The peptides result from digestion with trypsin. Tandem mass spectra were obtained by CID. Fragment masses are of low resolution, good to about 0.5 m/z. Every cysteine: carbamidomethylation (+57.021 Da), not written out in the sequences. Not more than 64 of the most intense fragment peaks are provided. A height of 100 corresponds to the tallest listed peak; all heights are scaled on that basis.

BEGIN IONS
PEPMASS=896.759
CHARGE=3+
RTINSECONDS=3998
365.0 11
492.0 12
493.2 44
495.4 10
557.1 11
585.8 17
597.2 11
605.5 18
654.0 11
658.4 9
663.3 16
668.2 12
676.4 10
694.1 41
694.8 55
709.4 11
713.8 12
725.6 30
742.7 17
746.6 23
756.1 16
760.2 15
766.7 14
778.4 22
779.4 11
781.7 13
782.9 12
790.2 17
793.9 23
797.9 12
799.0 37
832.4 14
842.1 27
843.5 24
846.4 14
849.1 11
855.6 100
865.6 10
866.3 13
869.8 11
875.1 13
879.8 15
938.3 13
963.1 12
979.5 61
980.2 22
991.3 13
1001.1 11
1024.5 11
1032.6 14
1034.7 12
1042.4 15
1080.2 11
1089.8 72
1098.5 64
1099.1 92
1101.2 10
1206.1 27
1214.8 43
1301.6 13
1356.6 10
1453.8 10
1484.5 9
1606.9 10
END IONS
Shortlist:
1. LLHECGLPAEDVDFINSDGITMNK, very high
Chemical formula: C115H182N30O40S2; Explained intensity: 36%; Bond coverage: 11 of 23; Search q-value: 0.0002; Neutral mass: 2687.255 Da
Identified fragments: 855.6 [b15 2+]; 1098.5 [y20 2+ or b20 2+]; 979.5 [y9]; 493.2 [y4]; 1214.8 [b22 2+]; 799.0 [b14 2+]; 725.6 [b13 2+]; 778.4 [y7]; 663.3 [y6]; 1042.4 [b19 2+]; 846.4 [b15-H2O 2+]; 991.3 [b9]; 668.2 [b12 2+]; 779.4 [y7 isotope]; 1453.8 [y13]